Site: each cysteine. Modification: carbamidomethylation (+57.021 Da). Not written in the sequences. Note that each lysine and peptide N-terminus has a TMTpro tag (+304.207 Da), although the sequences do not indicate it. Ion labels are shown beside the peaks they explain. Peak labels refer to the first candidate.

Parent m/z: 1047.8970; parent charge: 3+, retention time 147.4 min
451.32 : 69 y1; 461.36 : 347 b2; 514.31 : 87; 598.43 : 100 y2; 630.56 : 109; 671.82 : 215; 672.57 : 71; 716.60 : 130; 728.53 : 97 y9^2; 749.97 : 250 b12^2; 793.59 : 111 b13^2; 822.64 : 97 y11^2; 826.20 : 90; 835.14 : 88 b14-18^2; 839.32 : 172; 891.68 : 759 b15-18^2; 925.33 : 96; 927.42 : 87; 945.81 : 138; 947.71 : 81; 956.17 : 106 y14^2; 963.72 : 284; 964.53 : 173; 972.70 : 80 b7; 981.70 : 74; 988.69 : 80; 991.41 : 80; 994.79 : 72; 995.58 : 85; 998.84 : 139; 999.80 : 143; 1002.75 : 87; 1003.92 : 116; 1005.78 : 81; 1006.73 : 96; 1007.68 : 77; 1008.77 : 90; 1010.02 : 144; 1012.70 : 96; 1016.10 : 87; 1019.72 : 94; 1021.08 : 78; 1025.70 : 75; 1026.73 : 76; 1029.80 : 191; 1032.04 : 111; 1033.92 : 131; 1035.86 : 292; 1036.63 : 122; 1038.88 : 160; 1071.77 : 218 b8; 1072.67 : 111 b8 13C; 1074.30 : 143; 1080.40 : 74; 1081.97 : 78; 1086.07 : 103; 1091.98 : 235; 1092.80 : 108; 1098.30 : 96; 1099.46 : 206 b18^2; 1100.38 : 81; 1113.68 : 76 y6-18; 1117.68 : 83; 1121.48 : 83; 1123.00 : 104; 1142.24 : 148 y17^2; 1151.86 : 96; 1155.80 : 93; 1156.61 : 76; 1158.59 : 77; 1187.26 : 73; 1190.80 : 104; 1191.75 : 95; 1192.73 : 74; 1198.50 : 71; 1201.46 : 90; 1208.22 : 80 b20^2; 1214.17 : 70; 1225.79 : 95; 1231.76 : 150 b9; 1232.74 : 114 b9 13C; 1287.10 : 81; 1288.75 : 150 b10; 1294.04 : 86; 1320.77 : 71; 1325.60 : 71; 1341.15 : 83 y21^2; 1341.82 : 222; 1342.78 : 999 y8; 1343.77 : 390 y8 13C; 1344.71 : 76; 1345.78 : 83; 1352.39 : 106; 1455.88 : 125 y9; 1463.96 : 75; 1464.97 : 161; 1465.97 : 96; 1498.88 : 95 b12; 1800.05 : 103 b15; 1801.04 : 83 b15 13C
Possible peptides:
#1 GVPGPFLVCGPLSTLPNWM[+15.9949]AEFK (99%)
Modifications: oxidation on M19; Formula: C134[13C]14H227N29[15N]4O37S2; Monoisotopic mass: 3140.6688 Da; Error: +0.1 ppm; Intensity explained: 40%; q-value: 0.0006; Measured neutral mass: 3140.669 Da

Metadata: The sample derives from Homo sapiens. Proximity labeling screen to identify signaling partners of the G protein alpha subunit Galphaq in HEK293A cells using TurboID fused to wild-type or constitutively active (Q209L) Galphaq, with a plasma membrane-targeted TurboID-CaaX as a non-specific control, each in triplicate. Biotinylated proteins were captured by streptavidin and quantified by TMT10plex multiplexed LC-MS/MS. Experimental condition: strain: HEK293A; material: cells; extract: streptavidin pulldown of biotinylated proteins; multiplexed conditions: Galphaq(Q209L)-TurboID, Galphaq(wild type)-TurboID, TurboID-CaaX control. The protein sample was treated with trypsin for digestion. Run on Orbitrap Fusion, fragmented with CID. Fragment m/z values are accurate only to about 0.5.